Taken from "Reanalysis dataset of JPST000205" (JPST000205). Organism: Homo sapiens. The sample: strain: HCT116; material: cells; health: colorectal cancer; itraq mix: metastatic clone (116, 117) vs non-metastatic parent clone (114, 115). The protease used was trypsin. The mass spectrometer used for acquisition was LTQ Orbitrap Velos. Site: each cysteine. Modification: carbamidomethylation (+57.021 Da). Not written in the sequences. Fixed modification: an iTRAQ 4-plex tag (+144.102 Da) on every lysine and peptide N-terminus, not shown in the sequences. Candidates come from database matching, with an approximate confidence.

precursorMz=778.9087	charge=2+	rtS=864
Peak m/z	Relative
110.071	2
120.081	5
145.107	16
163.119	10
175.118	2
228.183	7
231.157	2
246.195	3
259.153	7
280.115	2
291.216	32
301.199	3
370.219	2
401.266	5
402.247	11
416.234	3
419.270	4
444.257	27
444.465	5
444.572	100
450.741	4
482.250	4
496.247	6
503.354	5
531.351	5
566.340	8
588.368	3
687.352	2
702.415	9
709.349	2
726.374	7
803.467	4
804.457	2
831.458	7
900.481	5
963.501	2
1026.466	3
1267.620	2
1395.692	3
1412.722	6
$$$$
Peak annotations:
291.216 → y1 +K
419.270 → y2 +Q
566.340 → y3 +F
726.374 → y4 +C
259.153 → b1 +N
531.351 → b2 +K
588.368 → b3 +G
702.415 → b4 +N
831.458 → b5 +E
416.234 → b5(2+)
496.247 → b6(2+) +C
401.266 → y2-18
402.247 → y2-17
709.349 → y4-17
231.157 → a1
503.354 → a2
803.467 → a5
120.081 → imm(F)
145.107 → cleaved tag
804.457 → a5 M+1
Putative IDs:
  NKGNECFQK, probability 99%
Modified residues: only the fixed ones | Calculated monoisotopic mass: 1555.8142 Da | Error: -7.3 ppm | Matched intensity: 43% | Protein match: Stress-induced-phosphoprotein 1 (STIP1, P31948) | Protein positions: 365-373 | Taxon: Homo sapiens | Observed mass: 1555.803 Da | Order taken from the database: none